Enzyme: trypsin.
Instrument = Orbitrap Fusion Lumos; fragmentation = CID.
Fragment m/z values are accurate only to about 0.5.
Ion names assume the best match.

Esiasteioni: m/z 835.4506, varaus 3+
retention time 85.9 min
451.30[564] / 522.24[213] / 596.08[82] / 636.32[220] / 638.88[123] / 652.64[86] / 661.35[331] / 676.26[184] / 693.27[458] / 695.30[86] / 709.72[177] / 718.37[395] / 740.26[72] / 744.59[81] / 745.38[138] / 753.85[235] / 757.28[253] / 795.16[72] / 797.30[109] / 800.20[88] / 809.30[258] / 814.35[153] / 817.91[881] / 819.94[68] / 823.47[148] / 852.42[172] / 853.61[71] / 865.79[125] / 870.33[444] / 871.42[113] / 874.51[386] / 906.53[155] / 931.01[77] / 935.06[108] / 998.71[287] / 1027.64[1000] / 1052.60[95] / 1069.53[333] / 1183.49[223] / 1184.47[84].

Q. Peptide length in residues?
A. Number of residues: 21.

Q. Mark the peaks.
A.
* 451.30 = y1 +K[TMTpro]
* 522.24 = y2 +A
* 636.32 = y3 +N
* 693.27 = y4 +G
* 661.35 = y10^2
* 718.37 = y11^2 +N
* 753.85 = y12^2 +A
* 817.91 = y13^2 +Q
* 874.51 = y14^2 +I
* 931.01 = y15^2 +I
* 1052.60 = y17^2 +DQ
* 757.28 = b7
* 870.33 = b8 +I
* 1069.53 = b10 +QA
* 1183.49 = b11 +N
* 797.30 = b15^2
* 906.53 = b17^2 +AF
* 935.06 = b18^2 +G
* 1027.64 = b20^2 +NA
* 740.26 = b7-17
* 852.42 = b8-18
* 676.26 = b13^2 or y4-17
* 853.61 = b8-18 isotope
* 871.42 = b8 isotope
* 1184.47 = b11 isotope

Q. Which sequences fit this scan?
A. GTLEDQIIQANPALEAFGNAK[TMTpro] - near certain

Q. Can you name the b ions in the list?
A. b7, b8, b10, b11, b15, b17, b18 and b20.

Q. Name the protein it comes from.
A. Myosin-6 (MYH6, P13533), residues 215 to 235; the same sequence is also encoded elsewhere (other genes: 1).

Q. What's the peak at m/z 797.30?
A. At m/z 797.30 the ion is b15^2, which denotes the first 15 residues (GTLEDQIIQANPALE), charge 2+.

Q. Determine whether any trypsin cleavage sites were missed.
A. Count: 0.